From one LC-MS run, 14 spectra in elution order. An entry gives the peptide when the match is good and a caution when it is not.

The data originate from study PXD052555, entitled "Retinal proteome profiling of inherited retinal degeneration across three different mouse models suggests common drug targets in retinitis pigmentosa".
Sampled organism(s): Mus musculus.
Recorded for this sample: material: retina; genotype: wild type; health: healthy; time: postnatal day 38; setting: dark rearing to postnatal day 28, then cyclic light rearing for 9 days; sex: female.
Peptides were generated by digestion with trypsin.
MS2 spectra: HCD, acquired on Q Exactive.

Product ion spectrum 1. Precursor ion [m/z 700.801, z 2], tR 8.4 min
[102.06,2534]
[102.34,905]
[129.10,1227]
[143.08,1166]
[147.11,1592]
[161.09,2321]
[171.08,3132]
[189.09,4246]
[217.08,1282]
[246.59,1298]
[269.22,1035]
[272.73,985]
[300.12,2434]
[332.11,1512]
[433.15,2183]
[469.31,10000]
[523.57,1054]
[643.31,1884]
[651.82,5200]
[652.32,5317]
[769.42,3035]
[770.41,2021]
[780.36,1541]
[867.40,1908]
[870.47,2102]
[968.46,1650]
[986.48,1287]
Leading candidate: TSEDTSSGS[Phospho]PPKK
Confidence in the match: 85%
Could also be: TSEDTSS[Phospho]GSPPKK (10%)
Peak annotations under the best match: 147.11 y_1 | 469.31 y_4 | 780.36 y_7 | 867.40 y_8 | 968.46 y_9 | 189.09 b_2 | 433.15 b_4 | 129.10 y_1-H2O | 769.42 y_8-H3PO4 | 870.47 y_9-H3PO4 | 171.08 b_2-H2O | 300.12 b_3-H2O | 161.09 a_2 | 651.82 parent-H3PO4(2+) | 217.08 int. SE | 102.06 E immonium | 652.32 parent-H3PO4(2+) 13C

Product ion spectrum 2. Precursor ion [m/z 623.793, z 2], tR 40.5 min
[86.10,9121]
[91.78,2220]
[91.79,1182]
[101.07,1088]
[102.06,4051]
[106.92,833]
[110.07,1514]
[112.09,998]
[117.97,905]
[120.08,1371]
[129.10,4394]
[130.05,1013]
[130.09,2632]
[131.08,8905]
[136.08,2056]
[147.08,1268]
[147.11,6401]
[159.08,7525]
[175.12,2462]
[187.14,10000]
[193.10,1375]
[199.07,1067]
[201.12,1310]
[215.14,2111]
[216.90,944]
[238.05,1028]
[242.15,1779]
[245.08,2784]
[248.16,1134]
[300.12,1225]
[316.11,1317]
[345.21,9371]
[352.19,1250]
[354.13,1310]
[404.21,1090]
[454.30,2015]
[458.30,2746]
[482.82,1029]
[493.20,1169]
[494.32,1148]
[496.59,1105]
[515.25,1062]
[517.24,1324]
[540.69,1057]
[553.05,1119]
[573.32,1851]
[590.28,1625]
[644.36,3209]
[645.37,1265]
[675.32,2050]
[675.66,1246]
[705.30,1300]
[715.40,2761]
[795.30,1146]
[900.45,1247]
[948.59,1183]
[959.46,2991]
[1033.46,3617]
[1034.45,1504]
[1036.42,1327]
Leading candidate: SAEDEAADLPTK
Confidence in the match: 99%
Peak annotations: 147.11 y_1 | 248.16 y_2 | 345.21 y_3 | 458.30 y_4 | 573.32 y_5 | 644.36 y_6 | 715.40 y_7 | 959.46 y_9 | 159.08 b_2 | 129.10 y_1-H2O | 130.09 y_1-NH3 | 131.08 a_2 | 245.08 int. ED | 316.11 int. AED | 86.10 L/I immonium | 102.06 E immonium

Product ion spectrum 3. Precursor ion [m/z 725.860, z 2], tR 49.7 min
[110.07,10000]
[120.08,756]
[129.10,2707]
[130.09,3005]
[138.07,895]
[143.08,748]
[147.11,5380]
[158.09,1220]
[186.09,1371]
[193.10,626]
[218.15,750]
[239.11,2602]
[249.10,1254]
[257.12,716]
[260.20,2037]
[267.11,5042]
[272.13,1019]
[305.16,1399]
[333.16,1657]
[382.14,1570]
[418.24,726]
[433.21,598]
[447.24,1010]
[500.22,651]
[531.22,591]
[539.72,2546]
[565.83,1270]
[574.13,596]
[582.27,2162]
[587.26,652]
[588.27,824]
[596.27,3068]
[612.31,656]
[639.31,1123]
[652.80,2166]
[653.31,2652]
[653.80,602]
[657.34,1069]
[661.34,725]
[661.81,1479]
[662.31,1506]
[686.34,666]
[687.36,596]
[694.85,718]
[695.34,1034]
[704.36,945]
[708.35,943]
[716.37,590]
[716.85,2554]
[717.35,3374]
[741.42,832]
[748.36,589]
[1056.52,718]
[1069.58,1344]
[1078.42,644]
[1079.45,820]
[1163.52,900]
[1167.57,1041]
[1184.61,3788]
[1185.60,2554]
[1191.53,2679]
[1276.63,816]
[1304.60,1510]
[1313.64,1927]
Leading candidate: unidentified

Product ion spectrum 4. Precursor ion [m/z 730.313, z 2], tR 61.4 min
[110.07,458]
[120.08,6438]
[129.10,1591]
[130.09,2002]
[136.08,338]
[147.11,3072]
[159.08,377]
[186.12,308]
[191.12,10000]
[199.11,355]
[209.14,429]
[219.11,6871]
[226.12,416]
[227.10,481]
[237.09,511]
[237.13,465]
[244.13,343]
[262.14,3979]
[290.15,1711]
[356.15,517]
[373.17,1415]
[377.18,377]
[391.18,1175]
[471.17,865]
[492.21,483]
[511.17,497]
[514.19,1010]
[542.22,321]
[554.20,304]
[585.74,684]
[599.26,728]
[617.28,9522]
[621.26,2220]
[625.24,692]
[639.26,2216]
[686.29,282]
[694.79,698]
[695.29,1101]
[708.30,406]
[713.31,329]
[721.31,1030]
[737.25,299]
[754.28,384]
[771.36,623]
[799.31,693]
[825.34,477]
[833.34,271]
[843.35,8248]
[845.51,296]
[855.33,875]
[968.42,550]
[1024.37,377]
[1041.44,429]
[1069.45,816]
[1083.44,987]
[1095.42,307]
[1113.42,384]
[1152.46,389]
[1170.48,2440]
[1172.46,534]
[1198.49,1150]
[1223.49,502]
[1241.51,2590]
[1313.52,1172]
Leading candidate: not identified

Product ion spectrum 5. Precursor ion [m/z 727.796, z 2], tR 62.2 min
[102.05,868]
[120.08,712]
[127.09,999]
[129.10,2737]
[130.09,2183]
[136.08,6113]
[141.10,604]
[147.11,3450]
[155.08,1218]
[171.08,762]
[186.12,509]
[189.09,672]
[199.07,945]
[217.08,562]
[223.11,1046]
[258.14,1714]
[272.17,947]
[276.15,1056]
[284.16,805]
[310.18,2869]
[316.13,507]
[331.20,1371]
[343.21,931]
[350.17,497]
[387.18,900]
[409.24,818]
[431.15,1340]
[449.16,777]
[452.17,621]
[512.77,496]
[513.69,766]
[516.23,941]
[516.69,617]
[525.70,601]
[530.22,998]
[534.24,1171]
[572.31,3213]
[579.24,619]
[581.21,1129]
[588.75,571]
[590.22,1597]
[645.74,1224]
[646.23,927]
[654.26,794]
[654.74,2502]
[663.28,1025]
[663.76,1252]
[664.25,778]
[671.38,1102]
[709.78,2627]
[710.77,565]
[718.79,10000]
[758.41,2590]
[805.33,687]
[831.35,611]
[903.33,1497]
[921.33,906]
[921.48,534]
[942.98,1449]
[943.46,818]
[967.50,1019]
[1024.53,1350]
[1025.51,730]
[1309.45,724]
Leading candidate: EGLELPEDEEEK plus a calcium ion in place of two protons (+37.947 Da), site not determined
Confidence in the match: 40%
Peak annotations: 147.11 y_1 | 276.15 y_2 | 534.24 y_4 | 663.28 y_11(2+) | 129.10 y_1-H2O | 130.09 y_1-NH3 | 258.14 y_2-H2O | 387.18 y_3-H2O | 516.23 y_4-H2O | 654.26 y_11-H2O(2+) | 903.33 b_8-H2O | 102.05 a_1 | 718.79 parent-H2O(2+)

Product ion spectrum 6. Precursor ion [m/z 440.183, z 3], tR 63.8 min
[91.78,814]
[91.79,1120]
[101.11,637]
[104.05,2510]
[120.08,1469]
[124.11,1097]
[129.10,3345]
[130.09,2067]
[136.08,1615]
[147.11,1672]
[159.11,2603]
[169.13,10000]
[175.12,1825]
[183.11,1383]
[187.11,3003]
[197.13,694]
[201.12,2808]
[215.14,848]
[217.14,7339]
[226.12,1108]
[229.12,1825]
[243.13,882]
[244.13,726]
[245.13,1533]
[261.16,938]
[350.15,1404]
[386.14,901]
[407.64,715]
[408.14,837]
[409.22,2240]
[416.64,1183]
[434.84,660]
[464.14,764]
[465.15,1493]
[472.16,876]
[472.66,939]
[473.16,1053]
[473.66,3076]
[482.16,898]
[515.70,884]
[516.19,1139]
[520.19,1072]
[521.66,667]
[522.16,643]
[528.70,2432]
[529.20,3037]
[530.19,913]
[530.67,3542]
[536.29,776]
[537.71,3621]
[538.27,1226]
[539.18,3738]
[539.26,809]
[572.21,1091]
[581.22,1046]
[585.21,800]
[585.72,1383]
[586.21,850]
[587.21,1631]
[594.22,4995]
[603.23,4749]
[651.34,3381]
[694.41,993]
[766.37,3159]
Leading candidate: LMIEMDGTENK with a calcium ion in place of two protons (+37.947 Da); the site is not settled
Confidence in the match: 90%
Peak annotations: 147.11 y_1 | 261.16 y_2 | 586.21 y_5 | 416.64 y_7(2+) | 537.71 y_9(2+) | 603.23 y_10(2+) | 245.13 b_2 | 129.10 y_1-H2O | 130.09 y_1-NH3 | 244.13 y_2-NH3 | 407.64 y_7-H2O(2+) | 408.14 y_7-NH3(2+) | 472.16 y_8-H2O(2+) | 472.66 y_8-NH3(2+) | 528.70 y_9-H2O(2+) | 594.22 y_10-H2O(2+) | 217.14 a_2 | 101.11 K immonium | 104.05 M immonium | 473.16 y_8-NH3(2+) 13C | 529.20 y_9-H2O(2+) 13C

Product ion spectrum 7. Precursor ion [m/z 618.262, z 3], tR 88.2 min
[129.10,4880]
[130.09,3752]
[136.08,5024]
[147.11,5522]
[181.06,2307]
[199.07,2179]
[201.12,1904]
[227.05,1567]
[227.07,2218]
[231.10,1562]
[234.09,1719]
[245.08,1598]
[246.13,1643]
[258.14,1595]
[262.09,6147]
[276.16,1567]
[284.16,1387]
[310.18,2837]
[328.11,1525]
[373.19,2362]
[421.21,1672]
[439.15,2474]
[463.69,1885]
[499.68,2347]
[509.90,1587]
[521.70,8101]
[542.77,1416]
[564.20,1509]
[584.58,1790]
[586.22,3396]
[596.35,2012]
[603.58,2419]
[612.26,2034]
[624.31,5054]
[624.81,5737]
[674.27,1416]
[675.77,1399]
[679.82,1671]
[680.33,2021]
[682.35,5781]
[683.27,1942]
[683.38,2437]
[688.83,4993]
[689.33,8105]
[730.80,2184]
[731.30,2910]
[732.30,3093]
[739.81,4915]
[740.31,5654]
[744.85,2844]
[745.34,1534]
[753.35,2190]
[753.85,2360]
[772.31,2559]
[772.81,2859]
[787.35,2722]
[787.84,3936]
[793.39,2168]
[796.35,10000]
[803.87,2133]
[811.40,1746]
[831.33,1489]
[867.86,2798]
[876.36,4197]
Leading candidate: TC[Carbamidomethyl]LLNETGDEPFQYK, carrying a calcium ion in place of two protons (+37.947 Da) at an undetermined site
Confidence in the match: 90%
Peak annotations: 147.11 y_1 | 310.18 y_2 | 682.35 y_5 | 811.40 y_6 | 683.27 y_11(2+) | 739.81 y_12(2+) | 796.35 y_13(2+) | 876.36 y_14(2+) | 584.58 y_14(3+) | 262.09 b_2 | 129.10 y_1-H2O | 130.09 y_1-NH3 | 421.21 y_3-NH3 | 793.39 y_6-H2O | 674.27 y_11-H2O(2+) | 730.80 y_12-H2O(2+) | 731.30 y_12-NH3(2+) | 787.35 y_13-H2O(2+) | 787.84 y_13-NH3(2+) | 867.86 y_14-NH3(2+) | 234.09 a_2 | 612.26 parent-H2O(3+) | 373.19 int. PFQ | 136.08 Y immonium | 740.31 y_12(2+) 13C

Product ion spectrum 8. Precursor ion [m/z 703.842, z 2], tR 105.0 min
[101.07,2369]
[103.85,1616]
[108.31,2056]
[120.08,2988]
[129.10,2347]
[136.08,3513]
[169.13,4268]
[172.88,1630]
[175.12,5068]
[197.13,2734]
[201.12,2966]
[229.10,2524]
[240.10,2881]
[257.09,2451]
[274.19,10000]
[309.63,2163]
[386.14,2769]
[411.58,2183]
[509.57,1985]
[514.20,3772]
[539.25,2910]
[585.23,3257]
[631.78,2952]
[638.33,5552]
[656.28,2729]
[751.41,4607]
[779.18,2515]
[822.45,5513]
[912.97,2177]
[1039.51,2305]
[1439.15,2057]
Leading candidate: C[Pyro-carbamidomethyl]LEQAALVNYSR
Confidence in the match: 75%
Peak annotations: 175.12 y_1 | 539.25 y_4 | 638.33 y_5 | 751.41 y_6 | 822.45 y_7 | 257.09 b_2 | 386.14 b_3 | 514.20 b_4 | 585.23 b_5 | 656.28 b_6 | 229.10 a_2 | 101.07 Q immonium | 136.08 Y immonium

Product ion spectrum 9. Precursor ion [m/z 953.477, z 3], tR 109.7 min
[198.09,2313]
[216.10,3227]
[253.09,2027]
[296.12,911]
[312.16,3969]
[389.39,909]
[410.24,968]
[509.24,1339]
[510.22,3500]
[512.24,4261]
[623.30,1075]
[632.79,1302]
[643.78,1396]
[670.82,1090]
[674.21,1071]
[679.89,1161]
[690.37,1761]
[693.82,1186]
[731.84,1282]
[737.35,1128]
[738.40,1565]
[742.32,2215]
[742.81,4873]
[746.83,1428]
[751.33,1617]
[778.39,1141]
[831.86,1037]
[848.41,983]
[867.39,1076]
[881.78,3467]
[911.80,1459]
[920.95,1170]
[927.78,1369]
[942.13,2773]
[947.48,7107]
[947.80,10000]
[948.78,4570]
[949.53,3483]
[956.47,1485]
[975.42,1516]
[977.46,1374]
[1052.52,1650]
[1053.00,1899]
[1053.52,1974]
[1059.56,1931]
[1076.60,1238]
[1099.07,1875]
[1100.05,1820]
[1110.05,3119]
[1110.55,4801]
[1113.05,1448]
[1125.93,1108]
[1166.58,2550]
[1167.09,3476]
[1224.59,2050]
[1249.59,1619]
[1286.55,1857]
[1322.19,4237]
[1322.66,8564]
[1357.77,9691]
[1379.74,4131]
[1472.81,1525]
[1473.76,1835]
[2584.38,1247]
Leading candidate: QSPVDIDTATAQHDPALQPLLISYDK plus a sodium ion in place of a proton (+21.982 Da), site not determined
Confidence in the match: 40%
Peak annotations: 512.24 y_4 | 738.40 y_6 | 1076.60 y_9 | 1357.77 y_12 | 1472.81 y_13 | 1110.05 y_20(2+) | 1166.58 y_21(2+) | 1322.19 y_24(2+) | 881.78 y_24(3+) | 216.10 b_2 | 1249.59 b_12 | 693.82 b_13(2+) | 751.33 b_14(2+) | 1059.56 y_9-NH3 | 198.09 b_2-H2O | 296.12 b_3-NH3 | 509.24 b_5-H2O | 510.22 b_5-NH3 | 623.30 b_6-NH3 | 742.32 b_14-H2O(2+) | 742.81 b_14-NH3(2+) | 947.48 parent-H2O(3+) | 947.80 parent-NH3(3+) | 253.09 int. HD | 312.16 int. PVD | 410.24 int. PALQ | 1110.55 y_20(2+) 13C

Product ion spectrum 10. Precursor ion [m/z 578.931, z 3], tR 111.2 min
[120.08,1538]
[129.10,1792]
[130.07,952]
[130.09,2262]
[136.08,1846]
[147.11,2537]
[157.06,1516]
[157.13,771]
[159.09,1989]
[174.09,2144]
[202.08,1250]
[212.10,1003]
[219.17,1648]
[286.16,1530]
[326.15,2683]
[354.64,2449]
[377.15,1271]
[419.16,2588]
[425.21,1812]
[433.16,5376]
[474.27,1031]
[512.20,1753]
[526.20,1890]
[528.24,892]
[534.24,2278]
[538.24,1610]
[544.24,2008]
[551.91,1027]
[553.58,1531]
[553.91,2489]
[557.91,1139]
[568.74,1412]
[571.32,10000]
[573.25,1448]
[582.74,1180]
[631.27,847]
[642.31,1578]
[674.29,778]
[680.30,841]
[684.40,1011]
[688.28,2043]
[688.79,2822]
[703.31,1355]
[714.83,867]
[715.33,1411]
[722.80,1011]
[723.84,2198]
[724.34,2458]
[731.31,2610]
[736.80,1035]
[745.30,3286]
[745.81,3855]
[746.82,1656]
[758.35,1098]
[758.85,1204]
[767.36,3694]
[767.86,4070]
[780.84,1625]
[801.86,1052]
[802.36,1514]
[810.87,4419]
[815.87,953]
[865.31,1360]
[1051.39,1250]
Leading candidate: NSSYFVEWIPNNVK and a calcium ion in place of two protons (+37.947 Da), position not fixed by the fragments
Confidence in the match: 90%
Peak annotations: 147.11 y_1 | 474.27 y_4 | 571.32 y_5 | 286.16 y_5(2+) | 684.40 y_6 | 642.31 y_10(2+) | 723.84 y_11(2+) | 767.36 y_12(2+) | 810.87 y_13(2+) | 202.08 b_2 | 865.31 b_7 | 1051.39 b_8 | 129.10 y_1-H2O | 130.09 y_1-NH3 | 714.83 y_11-H2O(2+) | 715.33 y_11-NH3(2+) | 758.35 y_12-H2O(2+) | 758.85 y_12-NH3(2+) | 801.86 y_13-H2O(2+) | 802.36 y_13-NH3(2+) | 680.30 b_6-H2O | 174.09 a_2 | 573.25 parent-NH3(3+) | 212.10 int. PN | 326.15 int. PNN | 425.21 int. PNNV | 120.08 F immonium | 136.08 Y immonium | 159.09 W immonium | 724.34 y_11(2+) 13C | 767.86 y_12(2+) 13C

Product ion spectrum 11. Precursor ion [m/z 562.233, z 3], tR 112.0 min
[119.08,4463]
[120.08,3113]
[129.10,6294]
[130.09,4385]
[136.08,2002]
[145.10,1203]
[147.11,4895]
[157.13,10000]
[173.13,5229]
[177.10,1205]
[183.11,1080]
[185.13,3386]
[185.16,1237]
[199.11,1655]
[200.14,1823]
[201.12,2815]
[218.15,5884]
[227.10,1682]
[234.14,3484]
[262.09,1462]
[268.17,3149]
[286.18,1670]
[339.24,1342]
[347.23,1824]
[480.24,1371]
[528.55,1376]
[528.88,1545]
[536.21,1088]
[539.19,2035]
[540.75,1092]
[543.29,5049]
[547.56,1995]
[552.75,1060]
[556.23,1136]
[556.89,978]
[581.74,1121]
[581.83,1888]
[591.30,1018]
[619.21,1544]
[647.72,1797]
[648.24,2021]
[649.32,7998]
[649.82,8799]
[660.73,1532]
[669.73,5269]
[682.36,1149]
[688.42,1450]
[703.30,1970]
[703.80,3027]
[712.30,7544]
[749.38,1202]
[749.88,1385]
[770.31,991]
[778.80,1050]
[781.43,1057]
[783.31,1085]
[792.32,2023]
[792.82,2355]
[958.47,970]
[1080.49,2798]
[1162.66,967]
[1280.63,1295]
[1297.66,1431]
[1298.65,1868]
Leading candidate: TC[Carbamidomethyl]GFDFSGALEDISK and a calcium ion in place of two protons (+37.947 Da), position not fixed by the fragments
Confidence in the match: 40%
Peak annotations: 147.11 y_1 | 234.14 y_2 | 347.23 y_3 | 591.30 y_5 | 712.30 y_13(2+) | 792.32 y_14(2+) | 528.55 y_14(3+) | 262.09 b_2 | 129.10 y_1-H2O | 130.09 y_1-NH3 | 703.30 y_13-H2O(2+) | 783.31 y_14-H2O(2+) | 556.23 parent-H2O(3+) | 120.08 F immonium | 528.88 y_14(3+) 13C | 703.80 y_13-H2O(2+) 13C | 792.82 y_14(2+) 13C

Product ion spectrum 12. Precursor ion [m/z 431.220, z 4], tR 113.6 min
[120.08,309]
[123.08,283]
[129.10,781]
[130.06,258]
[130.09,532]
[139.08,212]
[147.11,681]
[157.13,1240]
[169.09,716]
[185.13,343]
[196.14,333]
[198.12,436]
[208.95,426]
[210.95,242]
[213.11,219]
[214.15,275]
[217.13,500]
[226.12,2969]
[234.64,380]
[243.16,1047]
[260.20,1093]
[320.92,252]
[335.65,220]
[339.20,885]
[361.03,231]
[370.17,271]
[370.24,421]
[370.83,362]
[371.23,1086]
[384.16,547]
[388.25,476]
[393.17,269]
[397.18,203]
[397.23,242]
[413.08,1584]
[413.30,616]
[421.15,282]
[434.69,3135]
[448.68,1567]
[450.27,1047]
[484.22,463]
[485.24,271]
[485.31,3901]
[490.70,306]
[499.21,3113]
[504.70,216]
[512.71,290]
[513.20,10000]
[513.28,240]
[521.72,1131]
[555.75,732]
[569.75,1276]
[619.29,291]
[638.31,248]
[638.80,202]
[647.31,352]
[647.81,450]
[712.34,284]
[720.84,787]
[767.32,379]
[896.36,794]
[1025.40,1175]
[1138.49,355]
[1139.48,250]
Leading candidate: ALPFWNEEIVPQIK + a calcium ion in place of two protons (+37.947 Da) (site open)
Confidence in the match: 90%
Peak annotations: 147.11 y_1 | 260.20 y_2 | 388.25 y_3 | 485.31 y_4 | 243.16 y_4(2+) | 647.31 y_10(2+) | 720.84 y_11(2+) | 185.13 b_2 | 896.36 b_7 | 1025.40 b_8 | 1138.49 b_9 | 129.10 y_1-H2O | 130.09 y_1-NH3 | 370.24 y_3-H2O | 371.23 y_3-NH3 | 234.64 y_4-NH3(2+) | 638.31 y_10-H2O(2+) | 638.80 y_10-NH3(2+) | 712.34 b_6-NH3 | 157.13 a_2 | 339.20 int. PQI | 120.08 F immonium | 647.81 y_10(2+) 13C

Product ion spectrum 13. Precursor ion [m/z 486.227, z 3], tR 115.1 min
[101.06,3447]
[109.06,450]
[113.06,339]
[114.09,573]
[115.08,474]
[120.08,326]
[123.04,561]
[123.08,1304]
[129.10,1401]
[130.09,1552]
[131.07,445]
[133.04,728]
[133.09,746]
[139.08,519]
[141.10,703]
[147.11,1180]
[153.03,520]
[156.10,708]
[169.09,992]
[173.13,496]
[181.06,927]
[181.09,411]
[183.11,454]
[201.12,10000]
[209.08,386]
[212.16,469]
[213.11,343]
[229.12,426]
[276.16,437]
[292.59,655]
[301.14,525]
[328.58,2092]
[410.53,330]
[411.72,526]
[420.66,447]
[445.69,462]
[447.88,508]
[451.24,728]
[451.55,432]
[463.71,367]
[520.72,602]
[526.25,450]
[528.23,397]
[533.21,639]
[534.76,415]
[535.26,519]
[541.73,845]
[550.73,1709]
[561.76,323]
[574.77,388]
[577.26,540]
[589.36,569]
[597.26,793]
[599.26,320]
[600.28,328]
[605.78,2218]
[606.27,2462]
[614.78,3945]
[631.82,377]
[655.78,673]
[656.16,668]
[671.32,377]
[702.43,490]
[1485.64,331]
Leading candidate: DIC[Carbamidomethyl]NDVLSLLEK + a calcium ion in place of two protons (+37.947 Da) (site open)
Confidence in the match: 90%
Peak annotations: 147.11 y_1 | 276.16 y_2 | 589.36 y_5 | 702.43 y_6 | 534.76 y_9(2+) | 614.78 y_10(2+) | 671.32 y_11(2+) | 447.88 y_11(3+) | 229.12 b_2 | 656.16 b_5 | 129.10 y_1-H2O | 130.09 y_1-NH3 | 526.25 y_9-NH3(2+) | 605.78 y_10-H2O(2+) | 606.27 y_10-NH3(2+) | 201.12 a_2 | 133.04 C(cam) immonium | 535.26 y_9(2+) 13C

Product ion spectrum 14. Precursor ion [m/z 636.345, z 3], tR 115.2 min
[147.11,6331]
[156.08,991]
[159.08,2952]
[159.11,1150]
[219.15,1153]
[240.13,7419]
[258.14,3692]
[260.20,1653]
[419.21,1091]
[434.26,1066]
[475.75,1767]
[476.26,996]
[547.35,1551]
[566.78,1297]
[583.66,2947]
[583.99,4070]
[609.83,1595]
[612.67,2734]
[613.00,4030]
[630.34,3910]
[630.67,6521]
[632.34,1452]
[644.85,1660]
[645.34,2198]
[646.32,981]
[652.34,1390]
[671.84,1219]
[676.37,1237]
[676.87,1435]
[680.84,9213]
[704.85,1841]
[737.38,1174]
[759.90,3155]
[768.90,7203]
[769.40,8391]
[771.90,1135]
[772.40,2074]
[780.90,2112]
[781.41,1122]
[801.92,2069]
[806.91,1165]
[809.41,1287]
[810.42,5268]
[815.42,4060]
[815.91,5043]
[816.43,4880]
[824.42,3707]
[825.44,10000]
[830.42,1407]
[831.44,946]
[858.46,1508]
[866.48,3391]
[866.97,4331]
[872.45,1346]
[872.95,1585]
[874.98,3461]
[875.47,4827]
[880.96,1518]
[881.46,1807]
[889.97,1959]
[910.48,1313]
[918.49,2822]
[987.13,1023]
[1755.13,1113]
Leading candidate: ASVLGQLASLPGLDLSSLK with a calcium ion in place of two protons (+37.947 Da); the site is not settled
Confidence in the match: 90%
Peak annotations: 147.11 y_1 | 260.20 y_2 | 434.26 y_4 | 547.35 y_5 | 676.37 y_13(2+) | 768.90 y_15(2+) | 825.44 y_16(2+) | 874.98 y_17(2+) | 583.66 y_17(3+) | 918.49 y_18(2+) | 612.67 y_18(3+) | 159.08 b_2 | 258.14 b_3 | 759.90 y_15-H2O(2+) | 816.43 y_16-H2O(2+) | 240.13 b_3-H2O | 630.34 parent-H2O(3+) | 630.67 parent-NH3(3+) | 583.99 y_17(3+) 13C | 613.00 y_18(3+) 13C | 676.87 y_13(2+) 13C | 769.40 y_15(2+) 13C | 875.47 y_17(2+) 13C